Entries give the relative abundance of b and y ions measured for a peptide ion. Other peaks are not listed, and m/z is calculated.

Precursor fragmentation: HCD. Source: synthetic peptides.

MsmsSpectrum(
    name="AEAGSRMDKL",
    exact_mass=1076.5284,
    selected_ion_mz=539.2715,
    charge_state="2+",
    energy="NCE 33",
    m_z=[132.102, 201.087, 260.197, 272.124, 403.713, 439.232, 473.724, 503.753, 506.264, 572.279, 662.365, 703.319, 749.397, 806.419, 818.346, 877.456, 946.441, 1006.499],
    h=[11, 66, 9, 5, 3, 28, 3, 16, 2, 3, 6, 2, 8, 41, 23, 100, 10, 7],
    label=["y(1)", "b(2)", "y(2)", "b(3)", "y(7)++", "y(8)++", "b(9)++", "y(9)++", "y(4)", "b(6)", "y(5)", "b(7)", "y(6)", "y(7)", "b(8)", "y(8)", "b(9)", "y(9)"]
)

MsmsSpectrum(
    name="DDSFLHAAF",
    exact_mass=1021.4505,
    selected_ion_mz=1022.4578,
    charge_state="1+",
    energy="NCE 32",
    m_z=[166.086, 231.061, 318.093, 445.219, 465.162, 558.303, 578.246, 715.305, 786.342],
    h=[7, 12, 47, 61, 39, 10, 23, 100, 66],
    label=["y(1)", "b(2)", "b(3)", "y(4)", "b(4)", "y(5)", "b(5)", "b(6)", "b(7)"]
)

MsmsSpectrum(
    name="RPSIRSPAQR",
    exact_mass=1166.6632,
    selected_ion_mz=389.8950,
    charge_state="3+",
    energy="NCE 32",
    m_z=[175.119, 236.137, 254.161, 279.653, 303.178, 305.693, 341.193, 349.209, 357.704, 374.215, 397.735, 414.246, 433.254, 454.277, 457.762, 471.267, 497.283, 506.288, 558.299, 610.378],
    h=[37, 16, 8, 2, 6, 25, 18, 8, 2, 23, 1, 4, 19, 11, 12, 49, 21, 100, 30, 1],
    label=["y(1)", "y(4)++", "b(2)", "y(5)++", "y(2)", "b(5)++", "b(3)", "b(6)++", "y(6)++", "y(3)", "b(7)++", "y(7)++", "b(8)++", "b(4)", "y(8)++", "y(4)", "b(9)++", "y(9)++", "y(5)", "b(5)"]
)

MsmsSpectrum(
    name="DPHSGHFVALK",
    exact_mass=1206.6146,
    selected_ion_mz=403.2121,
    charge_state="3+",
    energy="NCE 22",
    m_z=[147.113, 213.087, 260.197, 289.189, 316.133, 331.234, 350.146, 357.719, 386.229, 389.667, 429.745, 430.302, 437.178, 439.201, 474.720, 494.199, 498.275, 531.262, 546.801, 577.371, 631.258, 714.430, 771.451, 778.327, 858.483, 877.395, 948.432],
    h=[37, 18, 10, 21, 34, 35, 10, 10, 10, 29, 72, 40, 1, 23, 47, 1, 100, 7, 3, 34, 12, 1, 2, 2, 3, 1, 4],
    label=["y(1)", "b(2)", "y(2)", "y(5)++", "b(6)++", "y(3)", "b(3)", "y(6)++", "y(7)++", "b(7)++", "y(8)++", "y(4)", "b(4)", "b(8)++", "b(9)++", "b(5)", "y(9)++", "b(10)++", "y(10)++", "y(5)", "b(6)", "y(6)", "y(7)", "b(7)", "y(8)", "b(8)", "b(9)"]
)

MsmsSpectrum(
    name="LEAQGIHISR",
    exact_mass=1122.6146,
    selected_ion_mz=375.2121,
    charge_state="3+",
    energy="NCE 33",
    m_z=[175.119, 243.134, 256.651, 262.151, 313.193, 341.703, 375.235, 441.251, 512.294, 625.378, 682.399, 810.458],
    h=[50, 11, 35, 22, 7, 13, 100, 8, 60, 10, 49, 13],
    label=["y(1)", "b(2)", "y(4)++", "y(2)", "y(5)++", "y(6)++", "y(3)", "y(8)++", "y(4)", "y(5)", "y(6)", "y(7)"]
)

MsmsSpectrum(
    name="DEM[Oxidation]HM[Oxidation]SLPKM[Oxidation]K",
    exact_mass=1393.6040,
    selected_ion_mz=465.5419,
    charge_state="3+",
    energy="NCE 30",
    m_z=[147.113, 245.077, 260.152, 294.148, 502.257, 519.296, 575.775, 763.239],
    h=[31, 37, 41, 28, 33, 100, 23, 24],
    label=["y(1)", "b(2)", "y(4)++", "y(2)", "y(8)++", "y(4)", "y(9)++", "b(6)"]
)

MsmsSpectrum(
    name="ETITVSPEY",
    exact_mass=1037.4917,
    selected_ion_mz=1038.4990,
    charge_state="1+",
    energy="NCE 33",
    m_z=[182.081, 231.098, 311.124, 344.182, 408.177, 445.229, 495.209, 544.298, 594.277, 631.330, 695.325, 728.383],
    h=[3, 21, 9, 11, 100, 19, 45, 2, 1, 3, 1, 1],
    label=["y(1)", "b(2)", "y(2)", "b(3)", "y(3)", "b(4)", "y(4)", "b(5)", "y(5)", "b(6)", "y(6)", "b(7)"]
)

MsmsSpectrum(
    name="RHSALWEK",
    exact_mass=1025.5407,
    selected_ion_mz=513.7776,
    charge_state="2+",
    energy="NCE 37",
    m_z=[147.113, 226.622, 276.155, 294.167, 376.204, 440.725, 452.236, 462.235, 565.320, 646.356, 751.400, 880.442],
    h=[84, 7, 15, 5, 9, 11, 38, 15, 100, 5, 50, 27],
    label=["y(1)", "b(4)++", "y(2)", "b(2)", "b(6)++", "b(7)++", "b(4)", "y(3)", "b(5)", "y(5)", "b(6)", "b(7)"]
)

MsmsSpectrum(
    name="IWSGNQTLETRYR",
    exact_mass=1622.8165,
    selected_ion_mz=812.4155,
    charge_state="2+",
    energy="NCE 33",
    m_z=[175.119, 300.171, 338.182, 387.203, 419.233, 469.756, 494.283, 533.786, 558.267, 590.807, 595.331, 619.318, 662.834, 686.326, 724.374, 725.360, 755.873, 787.373, 837.458, 900.457, 938.505, 1029.500, 1066.564, 1237.628, 1286.649, 1324.660, 1449.712],
    h=[90, 73, 26, 8, 5, 5, 6, 6, 8, 9, 79, 28, 77, 9, 12, 7, 100, 7, 11, 6, 17, 8, 5, 11, 9, 37, 12],
    label=["y(1)", "b(2)", "y(2)", "b(3)", "y(6)++", "y(7)++", "y(3)", "y(8)++", "b(5)", "y(9)++", "y(4)", "y(10)++", "y(11)++", "b(6)", "y(5)", "b(12)++", "y(12)++", "b(7)", "y(6)", "b(8)", "y(7)", "b(9)", "y(8)", "y(10)", "b(11)", "y(11)", "b(12)"]
)

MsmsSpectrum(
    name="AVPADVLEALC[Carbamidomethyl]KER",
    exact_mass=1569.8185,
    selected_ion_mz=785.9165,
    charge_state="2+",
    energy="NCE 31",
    m_z=[171.113, 175.119, 268.166, 304.162, 432.257, 454.230, 553.298, 559.305, 592.287, 616.819, 652.337, 700.864, 705.371, 750.398, 776.408, 905.451, 1018.535, 1117.603, 1232.630, 1303.667, 1400.720],
    h=[3, 5, 1, 1, 1, 1, 2, 3, 5, 6, 3, 100, 4, 2, 9, 11, 11, 4, 5, 3, 7],
    label=["b(2)", "y(1)", "b(3)", "y(2)", "y(3)", "b(5)", "b(6)", "y(9)++", "y(4)", "y(10)++", "y(11)++", "y(12)++", "y(5)", "y(13)++", "y(6)", "y(7)", "y(8)", "y(9)", "y(10)", "y(11)", "y(12)"]
)

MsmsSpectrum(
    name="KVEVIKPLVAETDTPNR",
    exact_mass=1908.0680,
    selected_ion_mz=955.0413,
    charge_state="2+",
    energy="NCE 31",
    m_z=[175.119, 228.171, 357.213, 386.215, 456.282, 487.262, 569.366, 670.862, 697.461, 703.337, 841.460, 890.994, 903.417, 1002.485, 1006.666, 1212.622, 1340.717, 1453.801, 1552.869, 1681.912],
    h=[8, 3, 7, 4, 16, 25, 27, 3, 15, 4, 4, 4, 7, 5, 3, 100, 27, 12, 2, 3],
    label=["y(1)", "b(2)", "b(3)", "y(3)", "b(4)", "y(4)", "b(5)", "y(12)++", "b(6)", "y(6)", "y(15)++", "y(16)++", "y(8)", "y(9)", "b(9)", "y(11)", "y(12)", "y(13)", "y(14)", "y(15)"]
)